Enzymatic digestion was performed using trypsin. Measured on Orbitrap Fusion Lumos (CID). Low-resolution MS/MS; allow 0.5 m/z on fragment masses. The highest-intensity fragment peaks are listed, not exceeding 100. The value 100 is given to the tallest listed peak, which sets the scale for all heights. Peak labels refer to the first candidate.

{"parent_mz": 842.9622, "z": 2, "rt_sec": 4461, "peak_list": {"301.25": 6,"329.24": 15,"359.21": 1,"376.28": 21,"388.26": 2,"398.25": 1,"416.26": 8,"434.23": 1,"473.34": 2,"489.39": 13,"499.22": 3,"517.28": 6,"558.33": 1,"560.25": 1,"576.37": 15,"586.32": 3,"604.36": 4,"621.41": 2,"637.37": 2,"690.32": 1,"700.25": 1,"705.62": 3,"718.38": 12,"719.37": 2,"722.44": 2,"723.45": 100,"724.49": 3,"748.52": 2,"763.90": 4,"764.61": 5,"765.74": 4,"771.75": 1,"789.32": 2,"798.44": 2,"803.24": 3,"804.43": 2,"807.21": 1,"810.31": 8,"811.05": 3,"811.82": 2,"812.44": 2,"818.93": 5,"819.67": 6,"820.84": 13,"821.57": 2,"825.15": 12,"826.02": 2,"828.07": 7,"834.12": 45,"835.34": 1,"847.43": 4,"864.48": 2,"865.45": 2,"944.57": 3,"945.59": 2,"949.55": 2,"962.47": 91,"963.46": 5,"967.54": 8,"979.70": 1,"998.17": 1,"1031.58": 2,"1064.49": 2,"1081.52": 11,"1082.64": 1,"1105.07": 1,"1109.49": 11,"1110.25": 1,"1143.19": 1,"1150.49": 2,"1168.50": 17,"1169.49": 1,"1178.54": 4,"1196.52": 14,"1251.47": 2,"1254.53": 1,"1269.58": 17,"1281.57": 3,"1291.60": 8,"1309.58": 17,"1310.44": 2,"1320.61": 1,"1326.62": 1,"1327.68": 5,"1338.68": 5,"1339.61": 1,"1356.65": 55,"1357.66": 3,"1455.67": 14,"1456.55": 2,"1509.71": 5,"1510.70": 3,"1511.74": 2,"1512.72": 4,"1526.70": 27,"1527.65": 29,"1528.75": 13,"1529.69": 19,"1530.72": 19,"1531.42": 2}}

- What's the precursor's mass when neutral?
  1683.910 Da, calculated as (m/z − 1.00728) × 2.

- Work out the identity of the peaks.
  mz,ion
376.28,y1+ +K[+229.1629]
489.39,y2+ +L
576.37,y3+ +S
723.45,y4+ +F
967.54,y6+ +ED
1081.52,y7+ +N
1168.50,y8+ +S
1269.58,y9+ +T
1356.65,y10+ +S
329.24,b1+ +[+229.1629]-V
416.26,b2+ +S
517.28,b3+ +T
604.36,b4+ +S
718.38,b5+ +N
847.43,b6+ +E
962.47,b7+ +D
1109.49,b8+ +F
1196.52,b9+ +S
1309.58,b10+ +L
1064.49,y7-NH3+
1338.68,y10-H2O+
499.22,b3-H2O+
586.32,b4-H2O+
944.57,b7-H2O+
1178.54,b9-H2O+
1291.60,b10-H2O+
301.25,a1+
834.12,precursor-H2O++
719.37,b5+ isotope
724.49,y4+ isotope
963.46,b7+ isotope
1082.64,y7+ isotope
1169.49,y8+ isotope
1310.44,b10+ isotope
1357.66,y10+ isotope

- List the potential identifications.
  [+229.1629]-VSTSNEDFSLK[+229.1629]
How sure: 0.99
Close rivals: none

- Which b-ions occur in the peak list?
  b1, b2, b3, b4, b5, b6, b7, b8, b9 and b10.

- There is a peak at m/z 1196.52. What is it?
  The m/z 1196.52 peak is b9+, meaning the first 9 residues (VSTSNEDFS), charge 1+.